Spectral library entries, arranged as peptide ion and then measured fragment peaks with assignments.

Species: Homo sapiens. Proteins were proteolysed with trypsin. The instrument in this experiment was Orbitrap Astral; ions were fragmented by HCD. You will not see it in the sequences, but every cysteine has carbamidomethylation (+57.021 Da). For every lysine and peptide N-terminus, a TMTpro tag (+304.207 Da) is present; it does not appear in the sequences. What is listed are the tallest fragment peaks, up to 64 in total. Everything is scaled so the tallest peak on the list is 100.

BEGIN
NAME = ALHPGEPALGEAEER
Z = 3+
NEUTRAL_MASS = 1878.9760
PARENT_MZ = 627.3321
#m/z	Height	ion
110.071	64.4	imm. H
141.103	8.7	int PA-CO
154.061	5.3
155.081	37.8	int PG
169.097	19.1	int PA
173.093	4.9
175.119	36.0	y1
284.123	40.6	int PGE
291.706	6.6
299.702	10.0
304.160	21.8	y2
305.214	10.1	cleaved tag
313.700	20.4	b3(2+)
323.222	4.5
376.252	36.5	b1
381.175	9.8	int PGEP
387.149	4.8	int GEAE
390.738	17.4	b5(2+)
429.908	4.8
441.258	12.6
449.632	4.6
455.258	16.9	b6(2+)
486.241	16.9	y9(2+)
489.335	66.8	b2
493.252	5.2
503.283	6.1
504.240	21.1	y4
556.342	9.5
598.402	36.4	a3
618.793	5.2	y12-H2O(2+)
620.658	17.8
630.365	4.6
633.282	5.3	y5
637.348	5.6
668.321	4.7
674.406	6.9
687.350	5.2
690.301	43.7	y6
714.408	4.7
749.385	4.8
752.878	7.6	y14(2+)
770.069	4.7
778.391	5.8
786.723	7.4
791.438	5.4
797.106	7.9
803.386	29.4	y7
819.196	6.7
821.823	5.1
859.944	4.8
864.722	7.5
874.426	14.5	y8
877.104	5.5
909.515	8.4	b6
937.429	4.6
941.779	13.2
953.462	5.4	y9-H2O
954.449	6.6	y9-NH3
971.479	100.0	y9
1003.744	4.8
1059.157	5.6
1100.525	11.4	y10
1157.537	17.8	y11
1254.589	28.8	y12
END
Probability correct: 0.99

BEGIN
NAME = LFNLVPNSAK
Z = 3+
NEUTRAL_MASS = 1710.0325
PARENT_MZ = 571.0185
#m/z	Height	ion
120.080	20.4	imm. F
136.076	17.1
173.148	13.4
175.119	43.6
202.082	18.9
212.102	42.5
230.170	20.4
262.117	17.6
284.088	13.5
305.212	51.8	cleaved tag
323.224	34.4
325.150	38.3
340.209	17.3
353.146	16.3
388.289	16.9
410.745	52.1	y5(2+)
415.228	14.2
418.295	27.2	b1
419.304	44.4
443.242	20.1
446.285	17.5
451.318	100.0	y1
452.931	25.0
468.250	29.1
532.381	17.2
565.370	47.4	b2
582.863	15.2
609.392	27.2	y3
658.344	23.2
679.408	67.8	b3
691.915	76.6
706.406	18.4	y4-NH3
716.468	28.1
717.441	25.9
727.960	29.9
742.421	32.7
769.464	15.1
772.468	15.9
777.455	22.6
778.463	69.3
792.500	71.9	b4
820.483	32.4	y5
830.529	17.5
831.036	56.5
834.176	22.7
838.476	23.7
862.298	83.9
864.433	16.5
866.431	20.0
891.574	37.4	b5
892.564	22.2
908.553	23.6
917.513	19.9
924.990	16.2
927.435	14.9
942.445	17.0
981.463	18.8
1011.475	15.8
1123.679	13.3
1149.943	14.6
1150.309	26.3
1181.569	23.0
1407.831	19.1
1424.792	14.4
END
Probability correct: 0.99

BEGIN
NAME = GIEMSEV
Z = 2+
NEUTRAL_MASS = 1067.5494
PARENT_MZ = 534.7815
#m/z	Height	ion
110.071	5.4
118.086	15.5	y1
120.081	3.6
167.081	2.6
171.077	2.9
175.118	2.5
183.112	13.0
189.087	10.4	int SE-CO
195.656	1.9
199.071	13.5	int SE-H2O
201.070	16.8	int MS-H2O
217.081	16.2	int SE
219.078	2.8	int MS
229.064	2.9
229.117	31.1	y2-H2O
230.169	10.7
233.182	2.6
243.080	4.4
286.139	2.5
298.142	2.2
302.682	4.6
305.213	5.1	cleaved tag
312.100	9.5
316.150	3.0	y3-H2O
323.225	3.4
330.110	1.8
344.160	2.1
347.645	1.9
362.236	18.8	b1
378.223	2.0
388.286	2.0
411.723	2.6
418.300	2.8
447.322	11.8	a2
451.322	3.2
463.255	2.3
467.240	2.0
474.339	2.1
475.317	49.4	b2
482.289	1.8
497.283	6.2
502.689	3.4
511.255	2.1
528.773	2.1
531.326	2.9
576.367	16.1	a3
591.351	2.6
604.361	100.0	b3
644.344	2.2
693.079	4.1
702.388	2.7
707.409	4.2	a4
707.737	2.2
708.380	3.5
733.787	2.4
734.326	2.1
735.401	33.5	b4
753.067	3.5
794.443	7.9	a5
804.421	28.8	b5-H2O
822.437	11.5	b5
905.483	1.9
921.476	1.9
922.444	2.0
END
Probability correct: 0.98